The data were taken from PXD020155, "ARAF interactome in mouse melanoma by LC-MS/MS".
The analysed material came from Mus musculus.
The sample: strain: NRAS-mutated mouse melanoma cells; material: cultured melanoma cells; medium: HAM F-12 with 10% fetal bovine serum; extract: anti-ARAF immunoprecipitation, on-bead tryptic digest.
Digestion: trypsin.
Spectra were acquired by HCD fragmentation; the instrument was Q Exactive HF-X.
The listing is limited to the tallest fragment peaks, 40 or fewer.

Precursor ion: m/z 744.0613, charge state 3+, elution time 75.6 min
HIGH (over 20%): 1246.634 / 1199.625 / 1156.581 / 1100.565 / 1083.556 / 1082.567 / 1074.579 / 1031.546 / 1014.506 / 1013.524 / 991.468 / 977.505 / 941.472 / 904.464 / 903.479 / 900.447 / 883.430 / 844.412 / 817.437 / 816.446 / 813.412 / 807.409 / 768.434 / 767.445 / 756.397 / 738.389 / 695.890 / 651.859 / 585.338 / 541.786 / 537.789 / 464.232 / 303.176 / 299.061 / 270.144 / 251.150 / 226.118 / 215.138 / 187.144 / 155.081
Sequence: DSRLLPMSLSVQSPAALSTEK - high, 90%
Elemental formula: C95H164N26O33S; Theoretical neutral mass: 2229.1675 Da; Error: -2.4 ppm; Explained intensity: 46%; From protein: Protein HIRA (Hira, Q61666); Precursor neutral mass: 2229.162 Da
What each peak is: y8 = 816.446, y9 = 903.479, y10-NH3 = 1014.506, b5 = 585.338, y10 = 1031.546, b10-H2O = 1082.567, b8 = 900.447, y10-H2O = 1013.524, b10 = 1100.565, y4 = 464.232, b10-NH3 = 1083.556, b10-H2O(2+) = 541.786, b11 = 1199.625, b8-NH3 = 883.430, prec-NH3(3+) = 738.389, b14(2+) = 756.397